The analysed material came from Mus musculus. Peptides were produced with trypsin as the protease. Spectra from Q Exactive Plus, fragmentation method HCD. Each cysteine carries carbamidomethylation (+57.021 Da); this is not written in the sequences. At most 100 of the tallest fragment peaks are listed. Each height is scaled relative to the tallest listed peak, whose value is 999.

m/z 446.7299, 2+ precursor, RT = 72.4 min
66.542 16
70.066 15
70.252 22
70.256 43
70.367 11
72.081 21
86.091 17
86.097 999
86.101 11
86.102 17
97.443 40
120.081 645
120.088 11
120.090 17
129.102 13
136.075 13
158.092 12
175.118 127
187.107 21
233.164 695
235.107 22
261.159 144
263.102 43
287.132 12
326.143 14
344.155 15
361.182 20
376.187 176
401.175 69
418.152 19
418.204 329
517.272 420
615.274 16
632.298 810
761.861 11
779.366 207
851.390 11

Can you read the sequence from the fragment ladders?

Precursor (2+) at m/z 446.7299: neutral mass 891.445 Da.

y ladder, starting at 19.018 for water plus a proton, read from the C-terminus:
y1 175.118: +156.100 = R
y(n) 361.182: +186.064 = tentatively W, or A + D, or E + G, order unknown
y(n) 418.204: +57.022 = G
y(n) 517.272: +99.068 = V
y(n) 632.298: +115.026 = D
y(n) 779.366: +147.068 = F
Last y ion to whole peptide (MH+): 113.09 = L/I

The b ladder begins at 1.007 (a proton) and is read from the N-terminus:
b2 261.159: +260.152 = tentatively F + L/I, order unknown
b3 376.187: +115.028 = D

What the steps support is LFDVG(186.064 Da)R; they leave the rest open. Each L may be isoleucine.

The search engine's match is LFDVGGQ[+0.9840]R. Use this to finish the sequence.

GQ[+0.9840] accounts for the 186.064 gap (calc. 186.064).
The whole peptide comes to 891.445 Da, against 891.445 measured.

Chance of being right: 0.98
Ions assigned: 72.081 is immonium V, 86.097 is immonium L/I, 120.081 is immonium F, 158.092 is y1-NH3, 175.118 is y1, 233.164 is a2, 235.107 is int. FD-CO, 261.159 is b2, 263.102 is int. FD, 287.132 is y2-NH3, 344.155 is y3-NH3, 361.182 is y3, 376.187 is b3, 401.175 is y4-NH3, 418.204 is y4, 517.272 is y5, 615.274 is y6-NH3, 632.298 is y6, 779.366 is y7